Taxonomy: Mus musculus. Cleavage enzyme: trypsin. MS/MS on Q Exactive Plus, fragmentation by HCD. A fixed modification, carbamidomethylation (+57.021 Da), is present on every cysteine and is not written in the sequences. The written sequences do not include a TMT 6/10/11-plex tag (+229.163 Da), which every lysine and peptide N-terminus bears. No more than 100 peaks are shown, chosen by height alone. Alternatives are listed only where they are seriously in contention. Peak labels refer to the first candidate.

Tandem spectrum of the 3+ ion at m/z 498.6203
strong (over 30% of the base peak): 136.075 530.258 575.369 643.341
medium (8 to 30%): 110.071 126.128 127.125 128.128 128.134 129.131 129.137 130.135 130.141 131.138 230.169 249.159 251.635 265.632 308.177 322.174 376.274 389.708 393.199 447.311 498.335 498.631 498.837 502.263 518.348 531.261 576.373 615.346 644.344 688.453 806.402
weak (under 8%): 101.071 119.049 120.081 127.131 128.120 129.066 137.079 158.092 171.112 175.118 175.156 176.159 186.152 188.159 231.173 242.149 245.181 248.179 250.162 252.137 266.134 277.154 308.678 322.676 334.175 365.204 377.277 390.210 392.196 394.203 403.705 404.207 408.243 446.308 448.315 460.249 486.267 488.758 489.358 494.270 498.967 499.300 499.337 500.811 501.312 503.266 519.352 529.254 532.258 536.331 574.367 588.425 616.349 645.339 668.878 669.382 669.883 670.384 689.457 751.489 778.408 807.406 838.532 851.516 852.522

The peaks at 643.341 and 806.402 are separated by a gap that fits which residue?
The gap is 163.061, which matches tyrosine (Y), residue mass 163.063.

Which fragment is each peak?
376.274 is y1, 447.311 is y2, 518.348 is y3, 575.369 is y4, 688.453 is y5, 851.516 is y6, 393.199 is b1, 530.258 is b2, 265.632 is b2^2+, 643.341 is b3, 322.174 is b3^2+, 806.402 is b4, 403.705 is b4^2+, 460.249 is b5^2+, 488.758 is b6^2+, 365.204 is a1, 502.263 is a2, 615.346 is a3, 778.408 is a4, 101.071 is internal GA-CO, 129.066 is internal GA, 171.112 is internal LG, 242.149 is internal LGA, 249.159 is internal LY-CO, 277.154 is internal LY, 334.175 is internal YLG, 110.071 is imm H, 136.075 is imm Y, 230.169 is tag ion, 126.128 is tag reporter, 127.125 is tag reporter, 127.131 is tag reporter, 128.128 is tag reporter, 128.134 is tag reporter, 129.131 is tag reporter, 129.137 is tag reporter, 130.135 is tag reporter, 130.141 is tag reporter, 131.138 is tag reporter, 137.079 is imm Y iso1, 231.173 is tag ion iso1, 250.162 is internal LY-CO iso1, 266.134 is b2^2+ iso1, 322.676 is b3^2+ iso1, 377.277 is y1 iso1, 394.203 is b1 iso1, 404.207 is b4^2+ iso1, 448.315 is y2 iso1, 503.266 is a2 iso1, 519.352 is y3 iso1, 531.261 is b2 iso1, 576.373 is y4 iso1, 616.349 is a3 iso1, 644.344 is b3 iso1, 689.457 is y5 iso1, 807.406 is b4 iso1, 852.522 is y6 iso1

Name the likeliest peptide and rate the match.
M(diox)HLYLGAAK - probable, 90%

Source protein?
Acetyl-CoA carboxylase 1 (Acaca, Q5SWU9), residues 1400 to 1408 (other genes whose proteins hold it: 1).

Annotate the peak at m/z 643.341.
m/z 643.341 is b3: the first 3 residues (MHL), charge 1+.